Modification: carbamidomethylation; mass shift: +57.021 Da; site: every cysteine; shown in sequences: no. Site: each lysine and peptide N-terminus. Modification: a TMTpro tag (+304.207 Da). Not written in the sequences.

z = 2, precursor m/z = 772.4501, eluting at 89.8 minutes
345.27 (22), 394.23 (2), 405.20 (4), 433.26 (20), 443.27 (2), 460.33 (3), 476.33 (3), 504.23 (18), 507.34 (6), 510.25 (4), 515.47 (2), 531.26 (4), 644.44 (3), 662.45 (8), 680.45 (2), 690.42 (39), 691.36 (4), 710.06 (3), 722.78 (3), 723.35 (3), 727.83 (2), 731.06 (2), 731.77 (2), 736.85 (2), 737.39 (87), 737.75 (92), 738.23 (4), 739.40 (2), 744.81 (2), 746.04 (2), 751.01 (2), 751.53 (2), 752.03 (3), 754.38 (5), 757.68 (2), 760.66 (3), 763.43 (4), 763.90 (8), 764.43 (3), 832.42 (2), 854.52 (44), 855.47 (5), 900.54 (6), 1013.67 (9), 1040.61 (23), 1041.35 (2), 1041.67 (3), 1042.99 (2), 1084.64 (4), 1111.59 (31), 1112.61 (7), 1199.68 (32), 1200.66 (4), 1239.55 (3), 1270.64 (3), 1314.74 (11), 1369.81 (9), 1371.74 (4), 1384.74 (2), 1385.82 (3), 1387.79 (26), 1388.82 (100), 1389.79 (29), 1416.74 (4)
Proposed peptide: QAWPLLADAVR (0.99)
Mods: only the fixed ones
Elemental formula: C65[13C]7H115N17[15N]2O18
Share of listed intensity explained: 41%
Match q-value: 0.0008
From protein: O-methyltransferase (KY5_6672c, A0A291QIR9)
Position in protein: 114-124
Neutral mass: 1542.886 Da
Cleavage: one end was not made by the enzyme
Labelled peaks:
345.27 → y3
405.20 → a1
433.26 → b1
443.27 → y4-17
460.33 → y4
476.33 → a2
504.23 → b2
531.26 → y5
644.44 → y6
662.45 → a3
690.42 → b3
691.36 → b3 isotope
763.43 → parent-18^2
854.52 → y8
855.47 → y8 isotope
900.54 → b5
1013.67 → b6
1040.61 → y9
1084.64 → b7
1111.59 → y10
1112.61 → y10 isotope
1199.68 → b8
1200.66 → b8 isotope
1270.64 → b9
1369.81 → b10

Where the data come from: Biological source: Streptomyces formicae. Sample details: material: whole-cell biomass; medium: SFM agar; time: 5 days growth. The sample was digested using trypsin. Spectra from Orbitrap Eclipse, fragmentation method CID. Low-resolution MS/MS; allow 0.5 m/z on fragment masses.